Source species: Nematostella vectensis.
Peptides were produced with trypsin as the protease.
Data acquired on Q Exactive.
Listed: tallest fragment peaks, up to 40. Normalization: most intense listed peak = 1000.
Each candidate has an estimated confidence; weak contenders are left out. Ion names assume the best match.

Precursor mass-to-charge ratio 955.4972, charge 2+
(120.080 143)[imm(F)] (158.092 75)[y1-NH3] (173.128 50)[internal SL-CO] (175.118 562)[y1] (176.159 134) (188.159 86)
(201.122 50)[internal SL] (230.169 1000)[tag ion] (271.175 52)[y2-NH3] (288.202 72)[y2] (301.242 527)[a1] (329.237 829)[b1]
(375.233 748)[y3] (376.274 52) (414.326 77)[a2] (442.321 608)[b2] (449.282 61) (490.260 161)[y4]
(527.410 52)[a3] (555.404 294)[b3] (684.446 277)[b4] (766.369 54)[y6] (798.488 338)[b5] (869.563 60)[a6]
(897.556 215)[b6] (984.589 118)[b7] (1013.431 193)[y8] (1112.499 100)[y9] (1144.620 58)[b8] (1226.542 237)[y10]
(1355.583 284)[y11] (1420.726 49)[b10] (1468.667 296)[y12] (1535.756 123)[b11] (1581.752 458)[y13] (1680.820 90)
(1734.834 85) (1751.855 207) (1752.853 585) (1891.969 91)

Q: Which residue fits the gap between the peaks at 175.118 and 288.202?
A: The gap is 113.084, which matches leucine or isoleucine (L/I), residue mass 113.084.

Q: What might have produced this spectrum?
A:
* [TMT6plex]-VLLENVSC[Carbamidomethyl]FEDSLR, probability 99%

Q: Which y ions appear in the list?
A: y1, y2, y3, y4, y6, y8, y9, y10, y11, y12 and y13.